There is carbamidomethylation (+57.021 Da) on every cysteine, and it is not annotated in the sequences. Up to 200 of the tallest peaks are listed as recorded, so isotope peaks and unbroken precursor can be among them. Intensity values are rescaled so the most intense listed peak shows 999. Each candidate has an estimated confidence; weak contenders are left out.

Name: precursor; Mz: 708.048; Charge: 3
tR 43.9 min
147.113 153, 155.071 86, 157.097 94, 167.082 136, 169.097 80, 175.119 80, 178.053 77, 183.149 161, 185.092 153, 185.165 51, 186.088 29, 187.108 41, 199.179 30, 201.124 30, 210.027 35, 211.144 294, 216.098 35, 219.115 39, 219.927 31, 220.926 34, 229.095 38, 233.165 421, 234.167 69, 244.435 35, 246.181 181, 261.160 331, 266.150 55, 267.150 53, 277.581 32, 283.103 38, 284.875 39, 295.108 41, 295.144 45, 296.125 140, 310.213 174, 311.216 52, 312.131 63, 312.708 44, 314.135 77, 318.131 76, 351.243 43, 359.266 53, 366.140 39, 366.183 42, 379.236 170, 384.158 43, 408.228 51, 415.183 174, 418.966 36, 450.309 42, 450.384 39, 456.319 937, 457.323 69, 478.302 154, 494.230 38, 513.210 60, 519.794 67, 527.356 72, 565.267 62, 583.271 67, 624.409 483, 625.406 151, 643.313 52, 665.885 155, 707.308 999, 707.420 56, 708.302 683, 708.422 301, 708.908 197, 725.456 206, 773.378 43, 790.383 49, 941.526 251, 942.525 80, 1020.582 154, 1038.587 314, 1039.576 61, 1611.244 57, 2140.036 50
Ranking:
- IFFANNTYLPSETPAPLVK - 0.99
Formula: C101H152N22O28 | Calculated mass: 2121.1146 Da | Share of listed intensity explained: 62% | Neutral mass: 2121.122 Da | Order not shown by the fragments: I1-F2, A4-L9, S11-E12
Ions assigned:
y1	147.113
y2	246.181
y3	359.266
y4	456.319
y5	527.356
y6	624.409
y6²⁺	312.708
y7	725.456
y9	941.526
y10	1038.587
y10²⁺	519.794
b2	261.160
b3	408.228
y10-H2O	1020.582
b7-H2O	790.383
a2	233.165
int. PS-CO	157.097
int. PS-H2O	167.082
int. PA	169.097
int. LP-CO	183.149
int. PS	185.092
int. AN	186.088
int. LP	211.144
int. NT	216.098
int. FA	219.115
int. NN	229.095
int. PAP	266.150
int. FF-CO	267.150
int. FF	295.144
int. PSE-H2O	296.125
int. PLV	310.213
int. PSE	314.135
int. SET	318.131
int. FFA	366.183
int. PAPL	379.236
int. PSET	415.183
int. PAPLV	478.302
int. PSETPA	583.271
a2 isotope	234.167
int. PLV isotope	311.216
y4 isotope	457.323
y9 isotope	942.525

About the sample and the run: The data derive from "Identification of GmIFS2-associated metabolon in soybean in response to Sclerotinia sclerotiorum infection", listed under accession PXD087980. The analysed material came from Glycine max. The study looks for proteins that associate with soybean isoflavone synthase 2 (GmIFS2) in stems infected with Sclerotinia sclerotiorum, to characterise the isoflavonoid metabolon linked to glyceollin biosynthesis. GmIFS2-YFP transgenic plants were pulled down with anti-GFP beads and compared with wild-type extracts spiked with recombinant YFP, with three biological replicates per group. Stem protein extract; anti-GFP magnetic bead co-IP; on-bead trypsin digestion; HLB cleanup; Easy-nLC 1000 C18 nano-LC, 150 min gradient; Q Exactive top-10 DDA, m/z 300–2000. Recorded for this sample: strain: Williams 82; material: stem; genotype: GmIFS2-YFP transgenic; treatment: Sclerotinia sclerotiorum infection; extract: anti-GFP co-immunoprecipitation. Proteolysis was carried out with trypsin. Data were collected on Q Exactive.